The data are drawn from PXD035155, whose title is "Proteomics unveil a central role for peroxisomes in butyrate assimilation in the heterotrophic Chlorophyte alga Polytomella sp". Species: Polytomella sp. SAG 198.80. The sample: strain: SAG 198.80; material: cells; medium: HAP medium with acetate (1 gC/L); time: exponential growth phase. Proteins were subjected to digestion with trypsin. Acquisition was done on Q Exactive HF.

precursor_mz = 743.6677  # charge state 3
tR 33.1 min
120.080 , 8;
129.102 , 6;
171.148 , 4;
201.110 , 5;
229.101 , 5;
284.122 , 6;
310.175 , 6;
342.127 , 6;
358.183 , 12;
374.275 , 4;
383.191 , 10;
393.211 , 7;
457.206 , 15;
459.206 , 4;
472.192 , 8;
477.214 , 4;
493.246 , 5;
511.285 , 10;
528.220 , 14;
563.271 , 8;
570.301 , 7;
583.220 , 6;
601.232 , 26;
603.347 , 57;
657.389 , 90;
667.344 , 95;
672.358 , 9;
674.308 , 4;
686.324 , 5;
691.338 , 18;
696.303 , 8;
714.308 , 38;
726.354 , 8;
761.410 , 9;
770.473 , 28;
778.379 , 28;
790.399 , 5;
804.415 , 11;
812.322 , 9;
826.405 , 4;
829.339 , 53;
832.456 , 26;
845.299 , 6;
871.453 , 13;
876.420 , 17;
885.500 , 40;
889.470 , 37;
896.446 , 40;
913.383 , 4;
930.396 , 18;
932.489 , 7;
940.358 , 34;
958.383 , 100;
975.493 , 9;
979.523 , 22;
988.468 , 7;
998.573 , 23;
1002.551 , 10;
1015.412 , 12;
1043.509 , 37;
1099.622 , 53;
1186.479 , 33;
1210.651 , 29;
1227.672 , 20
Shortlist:
- YGHNEIDEPMFTQPLM[+15.9949]YK | almost certain
Elemental formula: C100H145N23O31S2 | Precursor mass error: -4.7 ppm | Matched intensity: 55% | Backbone bonds with an ion: 12 of 17 | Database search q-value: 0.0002 | Protein: 2-oxoglutarate dehydrogenase, mitochondrial (PPAR00522_LOCUS21743, A0A7S0YTI5) | Precursor neutral mass: 2227.981 Da
Peaks accounted for:
b8 958.383
y5 667.344
y5-CH4SO 603.347
b7 829.339
y7 896.446
b6 714.308
y8 1043.509
b8-H2O 940.358
b10 1186.479
y6-NH3 778.379
b5 601.232
y7-CH4SO 832.456
y8-CH4SO 979.523
y3 457.206
b9²⁺ 528.220
b7-NH3 812.322
b6-H2O 696.303
b4 472.192
imm F 120.080
y4 570.301
y3-CH4SO 393.211
b5-H2O 583.220
y2 310.175
y1-H2O 129.102
int DEP 342.127
a6 686.324
int PMFT 477.214